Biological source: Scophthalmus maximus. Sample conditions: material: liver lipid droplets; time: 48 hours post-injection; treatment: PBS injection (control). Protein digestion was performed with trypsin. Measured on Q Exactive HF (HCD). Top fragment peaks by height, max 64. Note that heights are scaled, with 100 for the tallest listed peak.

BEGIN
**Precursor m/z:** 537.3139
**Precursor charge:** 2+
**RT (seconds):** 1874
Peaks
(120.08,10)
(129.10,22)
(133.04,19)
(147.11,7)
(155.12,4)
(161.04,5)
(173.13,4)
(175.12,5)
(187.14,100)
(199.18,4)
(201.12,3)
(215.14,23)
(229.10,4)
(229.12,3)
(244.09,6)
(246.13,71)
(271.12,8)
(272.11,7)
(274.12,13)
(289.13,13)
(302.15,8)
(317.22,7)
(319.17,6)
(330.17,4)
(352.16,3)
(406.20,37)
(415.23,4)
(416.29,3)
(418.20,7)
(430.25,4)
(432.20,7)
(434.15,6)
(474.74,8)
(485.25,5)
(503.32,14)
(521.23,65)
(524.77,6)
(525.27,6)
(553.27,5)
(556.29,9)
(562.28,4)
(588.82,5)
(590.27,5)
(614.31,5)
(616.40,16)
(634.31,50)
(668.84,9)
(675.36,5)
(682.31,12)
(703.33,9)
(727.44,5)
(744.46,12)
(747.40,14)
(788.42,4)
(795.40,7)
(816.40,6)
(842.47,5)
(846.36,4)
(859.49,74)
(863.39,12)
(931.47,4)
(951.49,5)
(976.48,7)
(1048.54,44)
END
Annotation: 187.14 is a2 | 859.49 is y8 | 215.14 is b2 | 129.10 is y1-H2O | 616.40 is y6 | 503.32 is y5 | 744.46 is y7 | 317.22 is y3 | 147.11 is y1 | 842.47 is y8-NH3 | 727.44 is y7-NH3 | 330.17 is b3 | 430.25 is y8^2 | 416.29 is y4
Best candidate: TLDQLSVAVK
Confidence: 99%
Precursor mass error: +0.4 ppm
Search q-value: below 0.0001
Apparently also in the isolation window: C(+57.02)IC(+57.02)KPGFLLDSSGR (3+, m/z 537.27): 175.12 is y1 | 274.12 is b2 | 319.17 is y3 | 406.20 is y4 | 434.15 is b3 | 521.23 is y5 | 634.31 is y6 | 747.40 is y7 | 863.39 is b7 | 951.49 is y9 | 976.48 is b8 | 1048.54 is y10